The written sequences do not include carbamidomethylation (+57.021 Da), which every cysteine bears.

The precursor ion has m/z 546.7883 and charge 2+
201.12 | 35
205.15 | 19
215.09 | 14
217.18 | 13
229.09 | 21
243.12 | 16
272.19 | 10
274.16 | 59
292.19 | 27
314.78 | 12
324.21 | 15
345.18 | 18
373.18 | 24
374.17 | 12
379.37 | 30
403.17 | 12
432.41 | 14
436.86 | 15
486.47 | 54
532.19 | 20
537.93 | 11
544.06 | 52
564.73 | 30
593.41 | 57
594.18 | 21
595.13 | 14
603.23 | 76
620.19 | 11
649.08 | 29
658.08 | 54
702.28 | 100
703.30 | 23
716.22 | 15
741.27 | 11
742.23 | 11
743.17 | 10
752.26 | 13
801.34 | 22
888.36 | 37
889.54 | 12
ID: GFSVVAEEVR (prob. 0.80) / GFSVVADEIR (prob. 0.20)
Interpreted peaks (top candidate):
274.16 y2
403.17 y3
532.19 y4
603.23 y5
702.28 y6
888.36 y8
205.15 b2
292.19 b3
373.18 b4-H2O
801.34 y7 or b8-H2O
537.93 precursor-H2O²⁺
703.30 y6 iso1
889.54 y8 iso1

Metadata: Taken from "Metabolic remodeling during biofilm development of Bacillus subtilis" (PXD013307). Taxonomy: Bacillus subtilis subsp. subtilis NCIB 3610 = ATCC 6051 = DSM 10. Proteins were digested with trypsin. Dissociation method: HCD. Low-resolution MS/MS; allow 0.5 m/z on fragment masses.